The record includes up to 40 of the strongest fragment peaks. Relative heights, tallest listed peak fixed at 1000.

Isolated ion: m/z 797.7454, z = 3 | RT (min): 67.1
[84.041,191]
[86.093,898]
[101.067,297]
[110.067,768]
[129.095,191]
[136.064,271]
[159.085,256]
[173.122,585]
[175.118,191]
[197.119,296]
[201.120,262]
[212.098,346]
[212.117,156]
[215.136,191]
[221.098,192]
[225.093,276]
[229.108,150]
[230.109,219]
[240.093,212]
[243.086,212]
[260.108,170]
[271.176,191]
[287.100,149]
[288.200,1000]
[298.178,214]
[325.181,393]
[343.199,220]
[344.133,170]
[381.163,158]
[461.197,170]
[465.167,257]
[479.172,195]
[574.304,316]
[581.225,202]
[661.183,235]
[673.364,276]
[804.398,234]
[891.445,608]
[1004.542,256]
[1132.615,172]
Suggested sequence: GATLIGSGIETMQQISMVGNDLR
Confidence in the match: fairly high
Modified residues: none
Chemical formula: C99H171N29O35S2
Precursor error: +8.8 ppm
Matched intensity: 47%
Backbone bonds with an ion: 10 of 22
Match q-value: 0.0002
Neutral mass: 2390.214 Da
Residues whose order the peaks leave open: G1-T3, I5-Q13, G19-D21
Peak identities:
[84.041,191] n/a
[86.093,898] n/a
[101.067,297] a2
[110.067,768] n/a
[129.095,191] n/a
[136.064,271] n/a
[159.085,256] n/a
[173.122,585] n/a
[175.118,191] y1
[197.119,296] n/a
[201.120,262] internal-IS
[212.098,346] b3-H2O
[212.117,156] n/a
[215.136,191] internal-TL
[221.098,192] n/a
[225.093,276] n/a
[229.108,150] n/a
[230.109,219] b3
[240.093,212] n/a
[243.086,212] n/a
[260.108,170] internal-MQ
[271.176,191] y2-NH3
[287.100,149] internal-GND
[288.200,1000] y2
[298.178,214] n/a
[325.181,393] b4-H2O
[343.199,220] b4
[344.133,170] n/a
[381.163,158] n/a
[461.197,170] n/a
[465.167,257] n/a
[479.172,195] n/a
[574.304,316] y5
[581.225,202] n/a
[661.183,235] n/a
[673.364,276] y6
[804.398,234] y7
[891.445,608] y8
[1004.542,256] y9
[1132.615,172] y10

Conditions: Phosphoproteomic-style LC-MS/MS runs of what is probably Klebsiella pneumoniae, with peptides enriched by hydroxy acid-modified metal oxide chromatography (HAMMOC). Runs include enriched samples, a precipitate fraction and a magA-labelled sample set, each in duplicate. The digest was prepared with trypsin.